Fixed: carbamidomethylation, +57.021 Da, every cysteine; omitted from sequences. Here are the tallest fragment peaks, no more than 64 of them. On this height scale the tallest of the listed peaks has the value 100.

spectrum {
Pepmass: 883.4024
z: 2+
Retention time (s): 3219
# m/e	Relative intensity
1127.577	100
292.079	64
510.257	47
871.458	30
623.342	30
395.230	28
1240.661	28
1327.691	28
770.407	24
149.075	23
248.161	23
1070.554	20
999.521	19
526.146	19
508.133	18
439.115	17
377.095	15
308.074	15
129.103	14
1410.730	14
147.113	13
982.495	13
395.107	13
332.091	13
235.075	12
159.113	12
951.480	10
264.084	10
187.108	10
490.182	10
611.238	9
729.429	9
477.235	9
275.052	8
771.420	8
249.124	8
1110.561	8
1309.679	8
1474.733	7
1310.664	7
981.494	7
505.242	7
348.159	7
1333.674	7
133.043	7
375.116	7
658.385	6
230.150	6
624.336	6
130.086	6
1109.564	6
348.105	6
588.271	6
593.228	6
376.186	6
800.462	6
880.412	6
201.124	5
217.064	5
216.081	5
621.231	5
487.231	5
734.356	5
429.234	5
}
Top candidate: MCM[Oxidation]SLGAQTFIDFTK
Confidence in the match: very high, 98%
Mods: oxidation on M3; Formula: C76H120N18O24S3; Share of listed intensity explained: 78%; Bond coverage: 13 of 14; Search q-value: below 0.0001; Taxon: Gibberella zeae; Measured neutral mass: 1764.790 Da; Order not shown by the fragments: M1-C2
Fragment annotation: [(147.113, "y1"), (248.161, "y2"), (395.230, "y3"), (510.257, "y4"), (623.342, "y5"), (770.407, "y6"), (871.458, "y7"), (999.521, "y8"), (1070.554, "y9"), (1127.577, "y10"), (1240.661, "y11"), (1327.691, "y12"), (1474.733, "y13"), (292.079, "b2"), (439.115, "b3"), (526.146, "b4"), (129.103, "y1-H2O"), (130.086, "y1-NH3"), (230.150, "y2-H2O"), (982.495, "y8-NH3"), (1109.564, "y10-H2O"), (1309.679, "y12-H2O"), (1310.664, "y12-NH3"), (1410.730, "y13-CH4SO"), (375.116, "b3-CH4SO"), (508.133, "b4-H2O"), (264.084, "a2"), (201.124, "SL internal"), (217.064, "M[Oxidation]S-H2O internal"), (235.075, "M[Oxidation]S internal"), (249.124, "TF internal"), (308.074, "CM[Oxidation] internal"), (348.159, "M[Oxidation]SL internal"), (376.186, "FID internal"), (377.095, "CM[Oxidation]S-H2O internal"), (395.107, "CM[Oxidation]S internal"), (477.235, "TFID internal"), (133.043, "C(cam) immonium"), (1110.561, "y10-H2O M+1")]

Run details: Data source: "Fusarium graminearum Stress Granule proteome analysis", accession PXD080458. The biological source of the sample is Fusarium graminearum. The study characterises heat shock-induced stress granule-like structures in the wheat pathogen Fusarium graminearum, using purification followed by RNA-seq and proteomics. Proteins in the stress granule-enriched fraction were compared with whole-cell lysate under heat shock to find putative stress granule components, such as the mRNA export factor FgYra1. Experimental condition: extract: stress granule-enriched fraction. Enzymatic digestion was performed using trypsin. The instrument was Q Exactive.